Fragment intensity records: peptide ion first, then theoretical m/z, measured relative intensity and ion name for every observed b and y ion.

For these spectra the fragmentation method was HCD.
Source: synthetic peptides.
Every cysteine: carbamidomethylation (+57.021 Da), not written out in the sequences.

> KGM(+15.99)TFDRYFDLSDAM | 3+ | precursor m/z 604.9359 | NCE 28
```text
150.06 : 58 [y1],
221.10 : 13 [y2],
336.12 : 1 [y3],
581.77 : 3 [b9(2+)],
639.28 : 28 [b10(2+)],
695.83 : 22 [b11(2+)],
739.34 : 13 [b12(2+)],
796.86 : 100 [b13(2+)],
798.33 : 2 [y7],
832.37 : 55 [b14(2+)]
```

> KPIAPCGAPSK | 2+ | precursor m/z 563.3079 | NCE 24
```text
147.11 : 5 [y1],
226.15 : 16 [b2],
331.20 : 24 [y3],
339.24 : 15 [b3],
410.28 : 30 [b4],
446.74 : 3 [b9(2+)],
499.26 : 100 [y10(2+)],
716.34 : 54 [y7],
787.38 : 38 [y8],
795.42 : 34 [b8],
900.46 : 35 [y9],
979.50 : 9 [b10],
997.51 : 76 [y10]
```

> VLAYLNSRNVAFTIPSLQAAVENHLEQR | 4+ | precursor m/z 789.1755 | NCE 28
```text
175.12 : 12 [y1],
213.16 : 32 [b2],
284.20 : 15 [b3],
303.18 : 11 [y2],
432.22 : 4 [y3],
432.22 : 4 [y11(3+)],
516.29 : 8 [b9(2+)],
531.28 : 11 [y14(3+)],
545.30 : 7 [y4],
548.28 : 4 [y9(2+)],
565.82 : 4 [b10(2+)],
583.80 : 5 [y10(2+)],
601.34 : 10 [b11(2+)],
647.83 : 5 [y11(2+)],
682.36 : 7 [y5],
704.37 : 11 [y12(2+)],
746.39 : 5 [y20(3+)],
747.89 : 7 [y13(2+)],
761.42 : 4 [b7],
796.41 : 100 [y6],
796.41 : 100 [y14(2+)],
798.43 : 5 [y21(3+)],
852.96 : 7 [y15(2+)],
865.45 : 6 [y23(3+)],
903.15 : 4 [y24(3+)],
903.48 : 10 [y16(2+)],
925.45 : 13 [y7],
957.50 : 7 [y25(3+)],
977.01 : 5 [y17(2+)],
981.18 : 13 [y26(3+)],
1012.53 : 4 [y18(2+)],
1024.52 : 14 [y8],
1031.56 : 6 [b9],
1095.55 : 11 [y9],
1130.63 : 4 [b10],
1166.59 : 16 [y10],
1201.67 : 5 [b11],
1294.65 : 7 [y11],
1591.82 : 4 [y14]
```

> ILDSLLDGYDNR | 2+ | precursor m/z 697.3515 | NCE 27
```text
175.12 : 2 [y1],
227.18 : 35 [b2],
289.16 : 20 [y2],
342.20 : 21 [b3],
404.19 : 8 [y3],
426.70 : 1 [y7(2+)],
429.23 : 33 [b4],
483.24 : 1 [y8(2+)],
542.32 : 24 [b5],
567.25 : 6 [y4],
584.27 : 1 [y10(2+)],
624.27 : 53 [y5],
640.81 : 3 [y11(2+)],
655.40 : 5 [b6],
739.30 : 82 [y6],
770.43 : 4 [b7],
827.45 : 1 [b8],
852.38 : 100 [y7],
965.47 : 21 [y8],
1052.50 : 30 [y9],
1105.54 : 1 [b10],
1167.53 : 89 [y10],
1280.61 : 12 [y11]
```

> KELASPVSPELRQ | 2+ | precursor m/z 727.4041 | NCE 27
```text
147.08 : 7 [y1],
258.14 : 10 [b2],
303.18 : 3 [y2],
371.23 : 15 [b3],
416.26 : 17 [y3],
442.27 : 22 [b4],
463.26 : 4 [y8(2+)],
506.77 : 3 [y9(2+)],
529.30 : 39 [b5],
545.30 : 1 [y4],
598.84 : 3 [y11(2+)],
626.35 : 2 [b6],
642.36 : 19 [y5],
654.37 : 12 [b12(2+)],
725.42 : 10 [b7],
729.39 : 21 [y6],
812.45 : 7 [b8],
828.46 : 6 [y7],
925.51 : 100 [y8],
1012.54 : 47 [y9],
1038.55 : 7 [b10],
1083.58 : 28 [y10],
1151.63 : 1 [b11],
1196.66 : 23 [y11],
1325.71 : 11 [y12]
```

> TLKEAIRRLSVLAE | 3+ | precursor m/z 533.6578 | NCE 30
```text
148.06 : 26 [y1],
215.14 : 12 [b2],
219.10 : 15 [y2],
332.18 : 1 [y3],
472.28 : 1 [b4],
472.29 : 1 [y8(2+)],
484.80 : 1 [b8(2+)],
541.35 : 1 [b9(2+)],
564.35 : 5 [y10(2+)],
584.86 : 2 [b10(2+)],
628.87 : 18 [y11(2+)],
634.40 : 9 [b11(2+)],
690.94 : 33 [b12(2+)],
692.92 : 100 [y12(2+)],
726.46 : 32 [b13(2+)]
```

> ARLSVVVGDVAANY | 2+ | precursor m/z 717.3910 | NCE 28
```text
182.08 : 23 [y1],
228.15 : 4 [b2],
296.12 : 100 [y2],
341.23 : 2 [b3],
363.24 : 14 [b7(2+)],
367.16 : 25 [y3],
391.75 : 3 [b8(2+)],
428.26 : 3 [b4],
438.20 : 15 [y4],
449.26 : 52 [b9(2+)],
498.80 : 77 [b10(2+)],
527.33 : 23 [b5],
534.31 : 57 [b11(2+)],
537.27 : 4 [y5],
569.83 : 17 [b12(2+)],
626.40 : 55 [b6],
626.85 : 15 [b13(2+)],
709.32 : 5 [y7],
725.47 : 71 [b7],
782.49 : 8 [b8],
808.38 : 7 [y8],
897.52 : 85 [b9],
907.45 : 3 [y9],
996.58 : 47 [b10],
1067.62 : 54 [b11],
1138.66 : 76 [b12],
1252.70 : 8 [b13]
```

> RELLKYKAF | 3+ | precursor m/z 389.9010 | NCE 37
```text
166.09 : 48 [y1],
183.11 : 2 [y3(2+)],
237.12 : 6 [y2],
264.64 : 1 [y4(2+)],
286.15 : 100 [b2],
328.69 : 1 [y5(2+)],
365.22 : 23 [y3],
399.24 : 92 [b3],
402.24 : 7 [b6(2+)],
466.29 : 4 [b7(2+)],
501.81 : 2 [b8(2+)],
512.32 : 29 [b4],
528.28 : 8 [y4],
640.41 : 21 [b5],
656.38 : 5 [y5],
769.46 : 1 [y6],
803.48 : 5 [b6]
```

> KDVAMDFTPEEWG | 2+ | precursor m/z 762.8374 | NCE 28
```text
244.13 : 6 [b2],
262.12 : 79 [y2],
343.20 : 8 [b3],
391.16 : 7 [y3],
414.23 : 8 [b4],
454.71 : 2 [b8(2+)],
520.20 : 2 [y4],
545.28 : 28 [b5],
567.76 : 2 [b10(2+)],
617.26 : 66 [y5],
632.28 : 7 [b11(2+)],
660.30 : 20 [b6],
718.30 : 16 [y6],
725.32 : 8 [b12(2+)],
807.37 : 25 [b7],
865.37 : 2 [y7],
908.42 : 100 [b8],
1005.47 : 3 [b9],
1134.51 : 27 [b10],
1263.56 : 95 [b11]
```

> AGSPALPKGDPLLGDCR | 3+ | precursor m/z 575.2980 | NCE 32
```text
129.07 : 7 [b2],
175.12 : 8 [y1],
216.10 : 11 [b3],
254.10 : 1 [y4(2+)],
310.64 : 9 [y5(2+)],
313.15 : 3 [b4],
335.15 : 54 [y2],
384.19 : 4 [b5],
415.71 : 13 [y7(2+)],
450.18 : 8 [y3],
496.26 : 5 [b11(2+)],
497.27 : 6 [b6],
507.20 : 100 [y4],
552.81 : 2 [b12(2+)],
565.78 : 8 [y10(2+)],
609.35 : 5 [b13(2+)],
614.31 : 62 [y11(2+)],
620.28 : 90 [y5],
670.85 : 25 [y12(2+)],
706.37 : 17 [y13(2+)],
722.42 : 2 [b8],
733.37 : 14 [y6],
754.90 : 30 [y14(2+)],
798.41 : 3 [y15(2+)],
826.92 : 4 [y16(2+)],
830.42 : 40 [y7],
894.47 : 8 [b10],
945.45 : 2 [y8],
991.52 : 4 [b11],
1002.47 : 9 [y9],
1104.60 : 6 [b12],
1130.56 : 2 [y10],
1227.61 : 11 [y11]
```